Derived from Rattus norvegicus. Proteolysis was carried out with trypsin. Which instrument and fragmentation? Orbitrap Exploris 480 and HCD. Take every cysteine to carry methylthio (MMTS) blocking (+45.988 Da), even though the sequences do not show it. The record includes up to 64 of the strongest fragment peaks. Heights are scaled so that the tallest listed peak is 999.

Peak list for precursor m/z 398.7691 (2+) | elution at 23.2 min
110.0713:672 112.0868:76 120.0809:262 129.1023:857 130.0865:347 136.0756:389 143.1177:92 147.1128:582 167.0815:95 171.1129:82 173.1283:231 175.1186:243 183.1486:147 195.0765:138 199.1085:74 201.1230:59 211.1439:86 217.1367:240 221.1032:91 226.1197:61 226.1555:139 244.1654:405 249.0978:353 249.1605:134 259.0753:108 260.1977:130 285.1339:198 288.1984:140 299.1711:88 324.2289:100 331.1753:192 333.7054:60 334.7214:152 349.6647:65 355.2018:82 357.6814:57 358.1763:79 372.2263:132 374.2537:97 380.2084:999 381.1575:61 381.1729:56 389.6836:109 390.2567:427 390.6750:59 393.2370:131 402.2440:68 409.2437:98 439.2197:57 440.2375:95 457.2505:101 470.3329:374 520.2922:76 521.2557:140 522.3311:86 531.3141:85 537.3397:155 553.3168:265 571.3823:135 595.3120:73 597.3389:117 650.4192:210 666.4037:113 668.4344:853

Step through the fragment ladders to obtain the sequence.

The precursor appears at m/z 398.7691 with charge 2+; its neutral mass is 795.524 Da.

y ions: C-terminus first, starting mass water plus a proton (19.018):
y1 147.1128: +128.0950 = K
y2 260.1977: +113.0849 = L/I
y4 470.3329: +210.1352 = a mass that would fit L/I + P
y5 571.3823: +101.0494 = T
y6 668.4344: +97.0521 = P
Going from the last y ion to the whole peptide (MH+): 128.10 = K

b series, read from the N-terminus, starting from a proton (1.007):
b2 226.1555: +225.1482 = a mass that would fit K + P
b ion 537.3397: +311.1842 = an unassigned stretch
b ion 650.4192: +113.0795 = L/I
Last b ion to whole peptide (MH+, less water): 128.10 = K

Partial sequence: KPT{210.1352}LK. Mass does not tell L from I, so L stands for either.

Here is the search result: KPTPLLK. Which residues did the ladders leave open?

The gap of 210.1352 is PL, calculated 210.137.
Peptide mass: 795.522 Da (calculated).

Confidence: good
Peak annotations: 129.1023: y1-H2O, 668.4344: y6, 147.1128: y1, 390.2567: p-NH3++, 470.3329: y4, 130.0865: y1-NH3, 650.4192: b6, 537.3397: b5, 334.7214: y6++, 226.1555: b2, 571.3823: y5, 260.1977: y2, 324.2289: int PLL, 409.2437: int PTPL, 522.3311: int PTPLL